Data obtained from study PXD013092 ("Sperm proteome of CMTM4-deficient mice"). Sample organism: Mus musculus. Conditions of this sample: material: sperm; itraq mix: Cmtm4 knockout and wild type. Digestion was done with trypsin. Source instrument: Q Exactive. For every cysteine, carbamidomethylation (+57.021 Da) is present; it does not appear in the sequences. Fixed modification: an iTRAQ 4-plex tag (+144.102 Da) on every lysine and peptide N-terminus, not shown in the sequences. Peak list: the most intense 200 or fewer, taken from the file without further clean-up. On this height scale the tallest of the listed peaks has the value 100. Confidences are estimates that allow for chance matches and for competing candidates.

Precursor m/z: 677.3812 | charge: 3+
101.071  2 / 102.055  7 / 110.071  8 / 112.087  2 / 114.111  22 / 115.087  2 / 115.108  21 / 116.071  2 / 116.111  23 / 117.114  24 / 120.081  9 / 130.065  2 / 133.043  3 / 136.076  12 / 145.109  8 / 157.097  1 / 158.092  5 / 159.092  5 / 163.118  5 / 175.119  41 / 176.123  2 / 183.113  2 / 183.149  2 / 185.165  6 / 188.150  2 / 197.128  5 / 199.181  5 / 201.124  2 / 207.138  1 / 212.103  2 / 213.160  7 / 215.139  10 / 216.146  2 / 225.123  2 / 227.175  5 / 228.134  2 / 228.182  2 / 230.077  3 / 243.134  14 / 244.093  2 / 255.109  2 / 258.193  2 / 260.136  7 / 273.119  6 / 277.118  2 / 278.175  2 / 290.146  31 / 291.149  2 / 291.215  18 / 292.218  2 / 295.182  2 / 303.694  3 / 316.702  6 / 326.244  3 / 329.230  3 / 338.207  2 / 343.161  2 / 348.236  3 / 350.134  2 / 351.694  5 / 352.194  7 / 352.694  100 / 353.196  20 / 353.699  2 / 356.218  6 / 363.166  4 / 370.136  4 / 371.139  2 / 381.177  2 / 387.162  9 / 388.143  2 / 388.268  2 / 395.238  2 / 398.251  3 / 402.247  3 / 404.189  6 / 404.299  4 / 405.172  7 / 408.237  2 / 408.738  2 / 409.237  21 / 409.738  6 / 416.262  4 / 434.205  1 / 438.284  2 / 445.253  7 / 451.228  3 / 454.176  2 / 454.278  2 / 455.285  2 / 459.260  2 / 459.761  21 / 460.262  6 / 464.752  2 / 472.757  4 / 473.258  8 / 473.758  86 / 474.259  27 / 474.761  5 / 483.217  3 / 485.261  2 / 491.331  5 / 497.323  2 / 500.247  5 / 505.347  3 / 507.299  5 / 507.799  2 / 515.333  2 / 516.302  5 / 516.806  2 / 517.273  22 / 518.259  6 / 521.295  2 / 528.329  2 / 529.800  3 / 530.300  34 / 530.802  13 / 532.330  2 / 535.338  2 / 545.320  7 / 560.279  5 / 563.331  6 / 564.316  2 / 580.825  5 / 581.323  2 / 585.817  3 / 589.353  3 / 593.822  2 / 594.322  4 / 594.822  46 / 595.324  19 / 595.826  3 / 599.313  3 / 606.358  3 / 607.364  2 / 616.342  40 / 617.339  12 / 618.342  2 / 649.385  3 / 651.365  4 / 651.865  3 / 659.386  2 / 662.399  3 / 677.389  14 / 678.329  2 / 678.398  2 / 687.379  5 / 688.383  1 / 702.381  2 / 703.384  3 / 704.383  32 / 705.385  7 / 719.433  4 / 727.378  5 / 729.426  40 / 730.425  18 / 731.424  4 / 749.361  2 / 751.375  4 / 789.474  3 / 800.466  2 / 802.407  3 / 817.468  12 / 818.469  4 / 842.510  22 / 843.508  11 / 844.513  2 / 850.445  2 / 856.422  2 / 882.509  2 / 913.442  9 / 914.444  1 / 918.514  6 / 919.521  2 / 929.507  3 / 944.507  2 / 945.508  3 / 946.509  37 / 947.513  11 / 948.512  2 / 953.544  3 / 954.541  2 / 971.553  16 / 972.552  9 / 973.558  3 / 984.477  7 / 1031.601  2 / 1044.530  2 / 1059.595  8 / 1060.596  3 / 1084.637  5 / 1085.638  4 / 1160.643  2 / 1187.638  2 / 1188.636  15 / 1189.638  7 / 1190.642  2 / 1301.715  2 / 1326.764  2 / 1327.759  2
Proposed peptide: DKGDLELEIIVLNDR
Certainty: confident
Monoisotopic mass: 2029.1299 Da
Error: -4.0 ppm
From protein: Outer dense fiber protein 2 (Odf2, A3KGV1)
Location: 454-468
Species: Mus musculus
Fragment matches:
- b4^2+, 352.694
- b6^2+, 473.758
- b8^2+, 594.822
- y1, 175.119
- y5, 616.342
- y6, 729.426
- b6, 946.509
- b7^2+, 530.300
- b4, 704.383
- y2, 290.146
- b6^2+ 13C, 474.259
- reporter, 117.114
- reporter, 116.111
- y4, 517.273
- reporter, 114.111
- y7, 842.510
- reporter, 115.108
- b5^2+, 409.237
- b4^2+ 13C, 353.196
- b8^2+ 13C, 595.324
- y6 13C, 730.425
- y8, 971.553
- b8, 1188.636
- precursor^3+, 677.389
- internal LE, 243.134
- b7^2+ 13C, 530.802
- b5, 817.468
- b6 13C, 947.513
- y7 13C, 843.508
- internal LE-28, 215.139
- y8 13C, 972.552
- y3-17, 387.162
- intact tag, 145.109
- b7, 1059.595
- b8 13C, 1189.638
- b4 13C, 705.385
- imm. E, 102.055
- internal IV, 213.160
- b1, 260.136
- internal KGD, 445.253
- y3, 404.189
- y2-17, 273.119
- internal IV-28, 185.165
- a6, 918.514
- internal LEL, 356.218
- b5^2+ 13C, 409.738
- y9, 1084.637
- y4-17, 500.247
- internal II-28, 199.181
- b6^2+ 13C2, 474.761
- y1-17, 158.092
- internal II, 227.175
- b9^2+, 651.365
- y9 13C, 1085.638
- y6 13C2, 731.424
- b5 13C, 818.469
- b8^2+ 13C2, 595.826
- b7 13C, 1060.596
- a5, 789.474
- y8-18, 953.544
- y8 13C2, 973.558
- b9^2+ 13C, 651.865
- y5-17, 599.313
- internal IIV, 326.244
- b8-18^2+, 585.817
- b3, 589.353
- internal ND, 230.077
- y8-18 13C, 954.541
- y2 13C, 291.149
- a8, 1160.643
- internal LN, 228.134
- b3^2+, 295.182
- b4^2+ 13C2, 353.699
- a6 13C, 919.521
- b7-18^2+, 521.295
- y7 13C2, 844.513
- a7, 1031.601
- b6-18^2+, 464.752
- internal EIIV, 455.285
- b6 13C2, 948.512
- b2, 532.330
- internal LE-18, 225.123
- y11, 1326.764
- b9, 1301.715
- b8 13C2, 1190.642
- imm. R-17, 112.087
- internal LEL-18, 338.207
- internal LND, 343.161
- y1 13C, 176.123
- y11 13C, 1327.759
- internal LELE, 485.261